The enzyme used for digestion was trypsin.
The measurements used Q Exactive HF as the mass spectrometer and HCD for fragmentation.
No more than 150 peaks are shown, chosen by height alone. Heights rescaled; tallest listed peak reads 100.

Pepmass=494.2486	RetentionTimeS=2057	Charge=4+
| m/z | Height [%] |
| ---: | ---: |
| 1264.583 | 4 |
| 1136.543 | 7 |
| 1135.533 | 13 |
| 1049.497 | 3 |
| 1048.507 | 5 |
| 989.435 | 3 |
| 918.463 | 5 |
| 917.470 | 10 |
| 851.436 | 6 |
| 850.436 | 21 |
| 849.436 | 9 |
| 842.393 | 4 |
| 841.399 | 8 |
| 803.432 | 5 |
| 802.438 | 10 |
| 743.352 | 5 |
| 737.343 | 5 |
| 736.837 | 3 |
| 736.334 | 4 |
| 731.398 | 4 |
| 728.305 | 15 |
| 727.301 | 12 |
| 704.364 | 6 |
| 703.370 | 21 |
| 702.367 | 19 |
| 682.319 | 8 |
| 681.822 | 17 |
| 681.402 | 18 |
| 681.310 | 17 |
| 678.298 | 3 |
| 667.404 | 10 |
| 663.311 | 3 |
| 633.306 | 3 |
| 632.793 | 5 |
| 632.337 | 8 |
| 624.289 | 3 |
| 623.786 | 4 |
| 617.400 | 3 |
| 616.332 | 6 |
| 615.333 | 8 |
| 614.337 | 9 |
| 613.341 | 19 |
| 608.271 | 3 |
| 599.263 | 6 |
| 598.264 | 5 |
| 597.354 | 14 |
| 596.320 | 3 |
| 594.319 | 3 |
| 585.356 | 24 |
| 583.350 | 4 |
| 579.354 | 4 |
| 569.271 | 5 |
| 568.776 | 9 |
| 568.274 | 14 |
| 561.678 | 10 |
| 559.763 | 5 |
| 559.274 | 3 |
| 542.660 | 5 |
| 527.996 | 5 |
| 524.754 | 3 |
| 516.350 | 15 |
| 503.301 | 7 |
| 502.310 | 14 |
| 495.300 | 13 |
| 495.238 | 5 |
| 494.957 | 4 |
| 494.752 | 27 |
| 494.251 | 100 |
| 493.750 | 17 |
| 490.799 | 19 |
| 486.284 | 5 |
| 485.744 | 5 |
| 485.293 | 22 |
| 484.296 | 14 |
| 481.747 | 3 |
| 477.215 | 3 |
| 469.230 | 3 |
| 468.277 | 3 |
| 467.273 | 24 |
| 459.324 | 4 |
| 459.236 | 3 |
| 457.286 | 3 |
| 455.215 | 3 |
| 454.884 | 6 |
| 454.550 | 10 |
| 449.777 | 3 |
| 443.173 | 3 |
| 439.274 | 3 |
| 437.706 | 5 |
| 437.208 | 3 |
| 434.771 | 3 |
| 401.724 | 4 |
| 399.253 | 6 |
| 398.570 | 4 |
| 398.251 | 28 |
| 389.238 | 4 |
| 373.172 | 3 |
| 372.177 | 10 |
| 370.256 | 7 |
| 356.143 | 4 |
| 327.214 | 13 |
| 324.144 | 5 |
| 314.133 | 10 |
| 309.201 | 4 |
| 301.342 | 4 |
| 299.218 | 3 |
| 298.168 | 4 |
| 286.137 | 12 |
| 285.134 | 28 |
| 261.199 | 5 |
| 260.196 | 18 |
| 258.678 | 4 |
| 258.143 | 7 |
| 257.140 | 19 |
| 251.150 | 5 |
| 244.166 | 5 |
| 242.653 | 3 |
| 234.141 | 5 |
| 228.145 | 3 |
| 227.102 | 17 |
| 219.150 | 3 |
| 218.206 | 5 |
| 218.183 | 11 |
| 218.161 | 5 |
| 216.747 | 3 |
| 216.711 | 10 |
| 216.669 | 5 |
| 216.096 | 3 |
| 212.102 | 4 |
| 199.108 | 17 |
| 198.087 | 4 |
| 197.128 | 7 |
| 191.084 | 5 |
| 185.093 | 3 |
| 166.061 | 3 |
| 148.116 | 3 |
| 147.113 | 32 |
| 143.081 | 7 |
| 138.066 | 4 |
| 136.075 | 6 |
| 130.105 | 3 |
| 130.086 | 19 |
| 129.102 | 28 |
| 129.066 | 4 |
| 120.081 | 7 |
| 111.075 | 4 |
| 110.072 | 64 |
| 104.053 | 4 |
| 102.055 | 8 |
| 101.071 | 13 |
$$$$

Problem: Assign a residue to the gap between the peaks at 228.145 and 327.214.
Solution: gap=99.069; residue=valine (V); residue mass=99.068

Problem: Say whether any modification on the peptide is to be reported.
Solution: No, none.

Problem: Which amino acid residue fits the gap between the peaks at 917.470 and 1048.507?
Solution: Spacing 131.037 -> methionine (M), residue mass 131.040.

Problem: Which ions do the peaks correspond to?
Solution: 494.25 = precursor^4+ | 147.11 = y1 | 129.10 = y1-H2O | 398.25 = b4 | 467.27 = b5-H2O | 613.34 = b6 | 130.09 = y1-NH3 | 568.27 = y10^2+ | 1135.53 = y10 | 101.07 = Q immonium | 327.21 = b3 | 286.14 = int(DAV) | 802.44 = y7 | 917.47 = y8 | 454.55 = y12^3+ | 314.13 = int(PES) | 568.78 = y10^2+ 13C | 102.06 = E immonium | 841.40 = b16-NH3^2+ | 632.34 = y5 | 370.26 = a4 | 1136.54 = y10 13C | 258.14 = y2-H2O | 454.88 = y12^3+ 13C | 399.25 = b4 13C | 1048.51 = y9 | 632.79 = y11^2+ | 234.14 = b5-H2O^2+ | 559.76 = y10-NH3^2+ | 731.40 = y6 | 401.72 = y7^2+ | 309.20 = b3-H2O | 623.79 = y11-H2O^2+ | 298.17 = b6-H2O^2+ | 1264.58 = y11 | 104.05 = M immonium | 459.24 = y8^2+ | 468.28 = b5-H2O 13C | 299.22 = a3 | 130.11 = y1-H2O 13C | 524.75 = y9^2+ | 148.12 = y1 13C | 455.22 = y12^3+ 13C2 | 559.27 = y10-H2O^2+ | 596.32 = b6-NH3 | 624.29 = y11-H2O^2+ 13C | 663.31 = b13-NH3^2+ | 228.15 = b2

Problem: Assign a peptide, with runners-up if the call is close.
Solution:
1. RAVASQPESMDAVERAEK | 99%

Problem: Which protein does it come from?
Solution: 4'-phosphopantetheine phosphatase (Pank4, Q80YV4), residues 462 to 479.

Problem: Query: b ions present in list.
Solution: b2, b3, b4 and b6.

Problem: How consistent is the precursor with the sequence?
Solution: Error +0.8 ppm vs. calculated m/z 494.2482.

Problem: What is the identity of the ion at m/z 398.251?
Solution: mz=398.251; ion=b4; description=the first 4 residues (RAVA), charge 1+